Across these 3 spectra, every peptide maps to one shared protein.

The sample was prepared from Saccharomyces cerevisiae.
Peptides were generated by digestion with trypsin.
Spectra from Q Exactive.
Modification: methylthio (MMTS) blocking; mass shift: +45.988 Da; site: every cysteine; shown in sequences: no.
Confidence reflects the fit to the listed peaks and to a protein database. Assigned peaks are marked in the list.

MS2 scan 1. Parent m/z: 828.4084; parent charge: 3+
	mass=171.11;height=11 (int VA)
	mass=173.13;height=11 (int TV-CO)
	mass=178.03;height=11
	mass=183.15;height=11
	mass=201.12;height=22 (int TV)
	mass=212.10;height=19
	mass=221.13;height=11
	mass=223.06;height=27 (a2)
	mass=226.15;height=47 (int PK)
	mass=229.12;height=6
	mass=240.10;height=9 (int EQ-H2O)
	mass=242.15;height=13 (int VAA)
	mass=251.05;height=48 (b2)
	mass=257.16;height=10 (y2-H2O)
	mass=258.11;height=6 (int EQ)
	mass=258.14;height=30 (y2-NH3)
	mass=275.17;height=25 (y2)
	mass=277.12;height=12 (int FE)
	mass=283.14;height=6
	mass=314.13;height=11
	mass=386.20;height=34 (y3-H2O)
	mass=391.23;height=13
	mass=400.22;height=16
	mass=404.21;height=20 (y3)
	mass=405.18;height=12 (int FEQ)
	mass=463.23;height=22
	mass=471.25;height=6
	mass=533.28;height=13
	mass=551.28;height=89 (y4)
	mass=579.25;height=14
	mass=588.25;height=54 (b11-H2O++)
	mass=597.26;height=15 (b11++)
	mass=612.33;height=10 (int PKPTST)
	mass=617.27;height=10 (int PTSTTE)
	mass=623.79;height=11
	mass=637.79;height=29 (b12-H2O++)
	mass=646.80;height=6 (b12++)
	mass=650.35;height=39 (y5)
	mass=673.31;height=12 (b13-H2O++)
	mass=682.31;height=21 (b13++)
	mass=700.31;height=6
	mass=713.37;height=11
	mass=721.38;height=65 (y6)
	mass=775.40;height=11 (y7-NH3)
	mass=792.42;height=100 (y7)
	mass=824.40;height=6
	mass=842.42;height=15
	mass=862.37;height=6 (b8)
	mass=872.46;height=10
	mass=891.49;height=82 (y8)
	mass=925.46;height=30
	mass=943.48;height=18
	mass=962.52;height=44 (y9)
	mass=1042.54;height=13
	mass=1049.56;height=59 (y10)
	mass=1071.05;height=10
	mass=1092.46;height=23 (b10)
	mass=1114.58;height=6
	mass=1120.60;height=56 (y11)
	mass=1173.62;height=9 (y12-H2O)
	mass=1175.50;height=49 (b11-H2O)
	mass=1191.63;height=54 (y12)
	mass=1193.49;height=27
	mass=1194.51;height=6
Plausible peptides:
1. CTPKPTSTTETVAASAVAAVFEQK (prob. 0.99)

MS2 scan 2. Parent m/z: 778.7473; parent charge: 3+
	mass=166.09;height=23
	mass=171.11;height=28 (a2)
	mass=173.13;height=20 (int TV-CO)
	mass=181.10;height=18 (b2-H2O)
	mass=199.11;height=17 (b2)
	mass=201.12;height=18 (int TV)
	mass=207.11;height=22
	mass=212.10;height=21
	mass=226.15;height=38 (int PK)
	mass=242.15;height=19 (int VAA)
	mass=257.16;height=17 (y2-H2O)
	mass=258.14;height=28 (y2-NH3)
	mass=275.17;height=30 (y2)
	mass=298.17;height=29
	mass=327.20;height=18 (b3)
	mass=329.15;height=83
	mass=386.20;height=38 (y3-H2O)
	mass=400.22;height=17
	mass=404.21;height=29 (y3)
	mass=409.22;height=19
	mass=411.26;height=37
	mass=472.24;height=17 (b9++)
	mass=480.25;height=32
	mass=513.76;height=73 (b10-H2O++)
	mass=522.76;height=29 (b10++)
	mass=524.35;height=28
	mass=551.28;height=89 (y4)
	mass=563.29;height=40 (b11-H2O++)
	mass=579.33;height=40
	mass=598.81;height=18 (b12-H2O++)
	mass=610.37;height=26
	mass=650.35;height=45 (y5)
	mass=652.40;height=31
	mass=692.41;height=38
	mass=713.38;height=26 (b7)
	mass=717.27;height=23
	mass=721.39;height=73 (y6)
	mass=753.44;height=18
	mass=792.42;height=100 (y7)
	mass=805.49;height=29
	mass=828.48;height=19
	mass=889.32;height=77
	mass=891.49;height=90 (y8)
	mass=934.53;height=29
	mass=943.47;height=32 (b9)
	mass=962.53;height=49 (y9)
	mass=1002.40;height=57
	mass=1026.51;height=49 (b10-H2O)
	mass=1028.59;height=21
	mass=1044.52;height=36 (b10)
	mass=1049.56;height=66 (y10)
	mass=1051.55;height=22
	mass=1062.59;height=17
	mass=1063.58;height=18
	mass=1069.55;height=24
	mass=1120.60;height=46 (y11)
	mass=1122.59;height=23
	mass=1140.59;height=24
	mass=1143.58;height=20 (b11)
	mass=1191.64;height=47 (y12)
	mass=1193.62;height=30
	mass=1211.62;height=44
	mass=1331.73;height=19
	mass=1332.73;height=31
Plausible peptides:
1. TPKPTSTTETVAASAVAAVFEQK (prob. 0.99)

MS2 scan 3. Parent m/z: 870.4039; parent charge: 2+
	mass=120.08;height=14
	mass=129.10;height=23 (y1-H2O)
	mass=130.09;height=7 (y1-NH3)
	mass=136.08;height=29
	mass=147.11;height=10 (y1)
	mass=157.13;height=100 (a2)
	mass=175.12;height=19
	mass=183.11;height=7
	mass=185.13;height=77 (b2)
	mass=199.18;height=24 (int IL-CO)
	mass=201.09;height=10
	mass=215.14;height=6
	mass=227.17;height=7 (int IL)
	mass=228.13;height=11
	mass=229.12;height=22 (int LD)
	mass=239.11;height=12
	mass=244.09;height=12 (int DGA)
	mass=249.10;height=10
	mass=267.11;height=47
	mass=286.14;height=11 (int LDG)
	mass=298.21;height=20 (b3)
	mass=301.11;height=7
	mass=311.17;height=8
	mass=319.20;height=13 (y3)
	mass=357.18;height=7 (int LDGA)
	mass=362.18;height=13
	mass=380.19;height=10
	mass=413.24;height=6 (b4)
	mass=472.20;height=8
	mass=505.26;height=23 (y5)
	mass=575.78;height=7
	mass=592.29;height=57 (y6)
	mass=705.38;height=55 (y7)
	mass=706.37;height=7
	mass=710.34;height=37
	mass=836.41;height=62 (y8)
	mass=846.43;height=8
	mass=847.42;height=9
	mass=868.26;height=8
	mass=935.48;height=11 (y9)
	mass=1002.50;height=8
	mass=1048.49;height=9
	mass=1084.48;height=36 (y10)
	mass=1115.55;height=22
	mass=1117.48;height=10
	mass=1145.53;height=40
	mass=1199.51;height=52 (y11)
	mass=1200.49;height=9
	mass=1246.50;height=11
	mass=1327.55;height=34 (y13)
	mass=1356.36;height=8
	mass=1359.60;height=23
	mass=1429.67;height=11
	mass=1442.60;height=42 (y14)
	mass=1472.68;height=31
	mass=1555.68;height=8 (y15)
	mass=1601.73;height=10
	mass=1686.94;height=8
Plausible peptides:
1. AILDGADCVMLSGETAK (prob. 0.99)

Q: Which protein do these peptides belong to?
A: Pyruvate kinase 1 (CDC19, P00549).

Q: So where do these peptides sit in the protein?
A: AILDGADCVMLSGETAK (321-337), CTPKPTSTTETVAASAVAAVFEQK (371-394), TPKPTSTTETVAASAVAAVFEQK (372-394).

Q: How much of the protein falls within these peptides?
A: Covered residues: 41/500 (8%).